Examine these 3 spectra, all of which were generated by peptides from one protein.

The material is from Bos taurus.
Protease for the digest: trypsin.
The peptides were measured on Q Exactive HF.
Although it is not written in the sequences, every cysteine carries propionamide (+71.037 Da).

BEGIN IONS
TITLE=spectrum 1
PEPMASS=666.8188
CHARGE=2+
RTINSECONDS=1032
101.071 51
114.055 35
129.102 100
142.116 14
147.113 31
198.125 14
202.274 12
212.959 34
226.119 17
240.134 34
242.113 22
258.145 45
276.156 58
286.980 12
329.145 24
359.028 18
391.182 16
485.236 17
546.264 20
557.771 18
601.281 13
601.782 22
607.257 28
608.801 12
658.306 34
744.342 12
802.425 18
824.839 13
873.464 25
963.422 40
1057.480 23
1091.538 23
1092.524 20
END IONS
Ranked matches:
* [+42.0106]-AQKDQLSEDEK (prob. 0.99)
Ions assigned: 129.102 [y1-H2O], 276.156 [y2], 101.071 [imm. Q], 258.145 [y2-H2O], 963.422 [y8], 114.055 [b1], 658.306 [precursor-NH3²⁺], 147.113 [y1], 607.257 [y5], 1057.480 [b9], 601.782 [y10-NH3²⁺], 242.113 [b2], 546.264 [y9²⁺], 485.236 [b4], 391.182 [y3]

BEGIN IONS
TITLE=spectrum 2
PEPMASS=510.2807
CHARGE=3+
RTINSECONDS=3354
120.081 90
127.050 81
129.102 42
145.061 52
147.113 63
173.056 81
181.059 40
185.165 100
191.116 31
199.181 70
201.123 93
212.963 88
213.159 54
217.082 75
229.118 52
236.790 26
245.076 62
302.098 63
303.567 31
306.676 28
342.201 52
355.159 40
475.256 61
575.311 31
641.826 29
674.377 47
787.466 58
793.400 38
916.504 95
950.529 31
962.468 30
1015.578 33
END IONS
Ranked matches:
* GDEVIVELVENGKK (prob. 0.99)
Ions assigned: 916.504 [y8], 173.056 [b2], 147.113 [y1], 302.098 [b3], 787.466 [y7], 342.201 [int(EVI)], 145.061 [a2], 674.377 [y6], 129.102 [y1-H2O], 1015.578 [y9], 575.311 [y5]

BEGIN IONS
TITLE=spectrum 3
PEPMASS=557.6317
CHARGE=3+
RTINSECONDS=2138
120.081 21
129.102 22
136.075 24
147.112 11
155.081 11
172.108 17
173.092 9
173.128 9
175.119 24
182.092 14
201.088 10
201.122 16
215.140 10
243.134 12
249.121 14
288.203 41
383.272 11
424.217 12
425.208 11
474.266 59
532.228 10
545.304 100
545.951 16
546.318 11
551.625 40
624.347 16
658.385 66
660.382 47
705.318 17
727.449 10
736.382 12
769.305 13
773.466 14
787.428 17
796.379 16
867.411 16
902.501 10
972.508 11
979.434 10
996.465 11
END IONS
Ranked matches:
* QALEKENAELAGELR (prob. 0.90)
Ions assigned: 545.304 [y5], 658.385 [y6], 474.266 [y4], 288.203 [y2], 551.625 [precursor-H2O³⁺], 175.119 [y1], 172.108 [a2], 787.428 [y7], 867.411 [b8-NH3], 796.379 [b7-NH3], 182.092 [b2-H2O], 243.134 [int(LE)], 424.217 [b4-H2O], 996.465 [b9-NH3], 972.508 [y9], 215.140 [int(LE-CO)], 201.088 [int(AE)], 173.092 [int(AE-CO)]

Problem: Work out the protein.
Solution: Myosin-11 (MYH11, A0A3Q1LWN6).